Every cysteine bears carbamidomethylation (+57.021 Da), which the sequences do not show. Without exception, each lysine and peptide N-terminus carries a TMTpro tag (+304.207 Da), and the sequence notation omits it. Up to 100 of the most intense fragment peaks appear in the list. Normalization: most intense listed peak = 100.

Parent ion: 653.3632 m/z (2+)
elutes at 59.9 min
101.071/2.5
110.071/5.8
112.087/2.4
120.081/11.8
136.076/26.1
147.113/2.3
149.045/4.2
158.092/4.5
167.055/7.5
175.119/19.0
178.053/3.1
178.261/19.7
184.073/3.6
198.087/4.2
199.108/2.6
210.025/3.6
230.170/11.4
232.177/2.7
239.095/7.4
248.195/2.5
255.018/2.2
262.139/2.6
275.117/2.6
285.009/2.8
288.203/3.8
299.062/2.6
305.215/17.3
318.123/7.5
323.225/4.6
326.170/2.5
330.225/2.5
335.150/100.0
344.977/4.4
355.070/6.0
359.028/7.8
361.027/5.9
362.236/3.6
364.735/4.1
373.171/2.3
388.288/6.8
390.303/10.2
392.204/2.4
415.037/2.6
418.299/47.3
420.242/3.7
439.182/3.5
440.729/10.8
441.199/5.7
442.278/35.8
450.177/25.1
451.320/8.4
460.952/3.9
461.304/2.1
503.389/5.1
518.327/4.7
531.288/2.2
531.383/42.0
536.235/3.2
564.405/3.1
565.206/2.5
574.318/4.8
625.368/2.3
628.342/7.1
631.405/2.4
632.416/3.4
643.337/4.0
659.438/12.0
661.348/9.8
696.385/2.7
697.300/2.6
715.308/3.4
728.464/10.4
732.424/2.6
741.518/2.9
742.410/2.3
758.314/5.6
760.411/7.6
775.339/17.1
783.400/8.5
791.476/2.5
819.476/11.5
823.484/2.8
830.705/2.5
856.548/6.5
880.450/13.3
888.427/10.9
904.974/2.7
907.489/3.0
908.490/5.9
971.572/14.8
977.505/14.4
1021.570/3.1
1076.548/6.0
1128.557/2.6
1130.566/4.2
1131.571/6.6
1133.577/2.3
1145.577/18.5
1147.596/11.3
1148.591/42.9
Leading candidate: LLPLN[Deamidated]DCR [high]
Mods: deamidation on N5 | Error: +2.7 ppm | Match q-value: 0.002 | Organism: Mus musculus | Measured neutral mass: 1304.712 Da
Peaks accounted for: [(112.087, "Imm-R-NH3"), (158.092, "y1-NH3"), (175.119, "y1"), (305.215, "cleaved tag"), (318.123, "y2-NH3"), (326.170, "internal PLN[Deamidated]"), (335.150, "y2"), (390.303, "a1"), (418.299, "b1"), (441.199, "internal PLN[Deamidated]D"), (450.177, "y3"), (503.389, "a2"), (531.383, "b2"), (565.206, "y4"), (741.518, "b4"), (758.314, "y6-NH3"), (775.339, "y6"), (856.548, "b5"), (888.427, "y7"), (971.572, "b6")]

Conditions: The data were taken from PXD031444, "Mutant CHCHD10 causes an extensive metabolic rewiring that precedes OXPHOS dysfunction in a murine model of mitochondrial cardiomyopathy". The material is from Mus musculus. Sample details: material: heart. Protein cleavage by trypsin. Which instrument and fragmentation? Orbitrap Fusion Lumos and HCD.